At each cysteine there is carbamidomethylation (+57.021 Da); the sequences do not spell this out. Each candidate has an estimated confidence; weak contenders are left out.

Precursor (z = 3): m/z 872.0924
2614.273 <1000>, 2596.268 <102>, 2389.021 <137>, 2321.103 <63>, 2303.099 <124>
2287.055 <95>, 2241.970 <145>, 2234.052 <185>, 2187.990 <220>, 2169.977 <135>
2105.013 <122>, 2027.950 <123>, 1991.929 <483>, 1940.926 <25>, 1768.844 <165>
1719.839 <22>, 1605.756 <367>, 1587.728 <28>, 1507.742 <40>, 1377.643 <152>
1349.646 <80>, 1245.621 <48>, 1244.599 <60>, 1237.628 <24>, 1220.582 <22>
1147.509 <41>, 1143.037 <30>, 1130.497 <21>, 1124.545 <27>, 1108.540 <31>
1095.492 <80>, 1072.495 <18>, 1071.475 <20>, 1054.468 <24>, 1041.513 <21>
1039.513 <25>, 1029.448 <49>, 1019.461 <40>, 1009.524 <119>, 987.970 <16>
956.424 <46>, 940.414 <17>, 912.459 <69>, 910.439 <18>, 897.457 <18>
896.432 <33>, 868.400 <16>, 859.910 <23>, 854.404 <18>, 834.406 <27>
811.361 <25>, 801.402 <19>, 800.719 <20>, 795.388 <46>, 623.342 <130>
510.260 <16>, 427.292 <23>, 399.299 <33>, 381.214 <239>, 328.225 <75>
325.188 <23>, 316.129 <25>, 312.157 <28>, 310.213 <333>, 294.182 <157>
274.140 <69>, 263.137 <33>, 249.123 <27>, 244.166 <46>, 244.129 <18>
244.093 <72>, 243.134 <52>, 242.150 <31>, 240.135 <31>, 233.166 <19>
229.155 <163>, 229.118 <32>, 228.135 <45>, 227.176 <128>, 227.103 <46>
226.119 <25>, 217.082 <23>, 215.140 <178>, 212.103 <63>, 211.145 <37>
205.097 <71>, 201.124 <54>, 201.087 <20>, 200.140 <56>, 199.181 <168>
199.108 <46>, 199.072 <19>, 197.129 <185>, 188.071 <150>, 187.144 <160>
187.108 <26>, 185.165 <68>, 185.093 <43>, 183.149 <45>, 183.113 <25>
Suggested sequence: LTLVCSTAPGPLELDLTGDLESFK, carrying a calcium ion in place of two protons (+37.947 Da) at an undetermined site (confidence 90%)
Taxon: Mus musculus
Observed mass: 2613.255 Da
Interpreted peaks: 183.149 [int PL-CO]; 187.144 [a2]; 197.129 [b2-H2O]; 199.072 [int ES-H2O]; 201.124 [int LD-CO]; 211.145 [int PL]; 215.140 [b2]; 217.082 [int ES]; 226.119 [int APG]; 229.118 [int LD]; 243.134 [int LE]; 294.182 [y2]; 310.213 [b3-H2O]; 328.225 [b3]; 381.214 [y3]; 399.299 [a4]; 427.292 [b4]; 510.260 [y4]; 623.342 [y5]; 795.388 [y7]; 800.719 [y22+++]; 896.432 [y8]; 1009.524 [y9]; 1124.545 [y10]; 1237.628 [y11]; 1349.646 [a13]; 1377.643 [b13]; 1587.728 [b15-H2O]; 1605.756 [b15]; 1768.844 [y16]; 1940.926 [y18]; 1991.929 [b19]; 2027.950 [y19]; 2105.013 [b20]; 2169.977 [y20-H2O]; 2187.990 [y20]; 2234.052 [b21]; 2287.055 [y21]; 2303.099 [b22-H2O]; 2321.103 [b22]; 2614.273 [precursor]

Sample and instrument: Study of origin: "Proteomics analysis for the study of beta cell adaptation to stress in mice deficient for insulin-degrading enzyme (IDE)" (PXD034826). Derived from Mus musculus. Sample details: strain: NOD; material: pancreatic islets. Digestion enzyme: trypsin. The data come from timsTOF. Multiply charged fragments may be listed at their singly charged m/z, since the data were charge-deconvoluted.